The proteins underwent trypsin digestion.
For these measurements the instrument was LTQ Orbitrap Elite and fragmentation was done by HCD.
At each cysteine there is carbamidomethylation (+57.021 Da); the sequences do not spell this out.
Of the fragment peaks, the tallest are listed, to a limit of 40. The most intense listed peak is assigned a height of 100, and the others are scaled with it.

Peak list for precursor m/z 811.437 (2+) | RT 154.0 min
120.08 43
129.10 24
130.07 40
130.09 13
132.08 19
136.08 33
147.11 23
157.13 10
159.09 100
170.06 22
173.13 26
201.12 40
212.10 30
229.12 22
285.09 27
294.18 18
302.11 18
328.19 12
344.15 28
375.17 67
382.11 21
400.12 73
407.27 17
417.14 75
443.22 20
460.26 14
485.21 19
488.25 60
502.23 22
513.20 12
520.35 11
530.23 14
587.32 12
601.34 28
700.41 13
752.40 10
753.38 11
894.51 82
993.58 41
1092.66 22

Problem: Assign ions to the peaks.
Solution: 147.11 = y(1)+; 294.18 = y(2)+; 407.27 = y(3)+; 520.35 = y(4)+; 894.51 = y(7)+; 993.58 = y(8)+; 1092.66 = y(9)+; 302.11 = b(2)+; 417.14 = b(3)+; 530.23 = b(4)+; 129.10 = y(1)-H2O+; 130.09 = y(1)-NH3+; 502.23 = a(4)+; 201.12 = int. DL-CO; 212.10 = int. PN; 229.12 = int. DL; 328.19 = int. DLV; 344.15 = int. DDL; 375.17 = int. PNY; 443.22 = int. DDLV; 488.25 = int. PNYL; 601.34 = int. PNYLI; 120.08 = Imm-F; 136.08 = Imm-Y; 159.09 = Imm-W

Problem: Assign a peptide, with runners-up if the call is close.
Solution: WDDLVVPNYLIFK
Match probability: 99%

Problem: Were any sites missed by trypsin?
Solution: None present.

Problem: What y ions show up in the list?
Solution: y1, y2, y3, y4, y7, y8 and y9.

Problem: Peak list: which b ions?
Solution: b2, b3 and b4.